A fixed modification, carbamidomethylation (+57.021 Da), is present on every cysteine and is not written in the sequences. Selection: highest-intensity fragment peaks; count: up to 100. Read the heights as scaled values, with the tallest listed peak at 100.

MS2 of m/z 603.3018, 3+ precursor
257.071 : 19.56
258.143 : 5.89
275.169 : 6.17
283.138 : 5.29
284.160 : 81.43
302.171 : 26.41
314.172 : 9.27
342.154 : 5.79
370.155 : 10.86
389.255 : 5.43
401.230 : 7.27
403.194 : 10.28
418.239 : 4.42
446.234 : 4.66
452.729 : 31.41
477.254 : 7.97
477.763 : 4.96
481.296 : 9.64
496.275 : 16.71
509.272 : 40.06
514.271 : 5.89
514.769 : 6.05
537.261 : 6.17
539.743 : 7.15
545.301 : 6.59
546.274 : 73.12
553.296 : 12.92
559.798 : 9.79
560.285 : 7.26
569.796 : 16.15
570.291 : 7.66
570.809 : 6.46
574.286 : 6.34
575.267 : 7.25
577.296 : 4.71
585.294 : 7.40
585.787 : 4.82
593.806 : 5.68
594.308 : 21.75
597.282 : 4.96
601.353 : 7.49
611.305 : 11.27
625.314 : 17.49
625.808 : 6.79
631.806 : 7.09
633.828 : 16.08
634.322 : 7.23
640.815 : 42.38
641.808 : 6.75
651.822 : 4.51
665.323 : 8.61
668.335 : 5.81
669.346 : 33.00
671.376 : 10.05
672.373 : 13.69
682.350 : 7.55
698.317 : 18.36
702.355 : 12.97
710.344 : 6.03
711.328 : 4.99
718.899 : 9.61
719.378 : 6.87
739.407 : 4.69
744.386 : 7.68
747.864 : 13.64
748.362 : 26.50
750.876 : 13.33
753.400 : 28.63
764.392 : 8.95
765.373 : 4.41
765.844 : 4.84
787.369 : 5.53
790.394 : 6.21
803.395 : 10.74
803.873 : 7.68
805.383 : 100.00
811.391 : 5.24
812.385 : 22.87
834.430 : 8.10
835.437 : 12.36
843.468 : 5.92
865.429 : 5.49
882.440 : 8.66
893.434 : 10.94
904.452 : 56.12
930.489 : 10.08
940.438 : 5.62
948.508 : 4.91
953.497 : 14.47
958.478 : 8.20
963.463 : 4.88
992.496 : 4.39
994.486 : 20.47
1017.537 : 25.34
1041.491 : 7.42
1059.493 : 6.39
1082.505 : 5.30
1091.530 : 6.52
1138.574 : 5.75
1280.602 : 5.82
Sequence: AIEVDPTEAEAHRDAAL (secure, 99%)
Elemental formula: C76H122N22O29 | Monoisotopic mass: 1806.8748 Da | Bond coverage: 12 of 16 | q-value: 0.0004 | Observed mass: 1806.884 Da | Termini: one end was not made by the enzyme
Identified fragments:
545.301: y5
682.350: y6
753.400: y7
882.440: y8
953.497: y9
1082.505: y10
1280.602: y12
640.815: y12^2+
698.317: y13^2+
747.864: y14^2+
812.385: y15^2+
314.172: b3
625.314: b6
710.344: b13^2+
665.323: y6-17
865.429: y8-17
631.806: y12-18^2+
803.873: y15-17^2+

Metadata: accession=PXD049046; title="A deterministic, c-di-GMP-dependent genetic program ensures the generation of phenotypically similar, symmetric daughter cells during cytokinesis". The analysed material came from Myxococcus xanthus. Sample details: material: cells; treatment: biotin 100 µM and cephalexin 35 µg/ml; time: 4 h; medium: 1% CTT liquid medium; extract: streptavidin enrichment of biotinylated proteins, on-bead tryptic digest. Enzymatic digestion was performed using trypsin. The mass spectrometer used was Orbitrap Exploris 480, with HCD as the fragmentation method.